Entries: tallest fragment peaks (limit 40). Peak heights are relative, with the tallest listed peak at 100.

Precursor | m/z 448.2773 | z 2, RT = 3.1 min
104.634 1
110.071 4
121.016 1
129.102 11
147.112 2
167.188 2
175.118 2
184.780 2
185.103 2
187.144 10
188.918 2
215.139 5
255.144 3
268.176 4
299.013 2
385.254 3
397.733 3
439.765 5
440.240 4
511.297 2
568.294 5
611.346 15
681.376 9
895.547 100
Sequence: KRPELPR (85%)
Mass error: +0.1 ppm
Explained intensity: 67%
Cleavages seen: 3 of 6
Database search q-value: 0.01
Peaks accounted for: 175.118 [y1], 385.254 [y3], 611.346 [y5], 511.297 [b4], 255.144 [y2-17], 268.176 [b2-17], 439.765 [prec-17(2+)], 895.547 [prec]

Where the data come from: Digested with trypsin. Acquisition instrument: Orbitrap Fusion Lumos.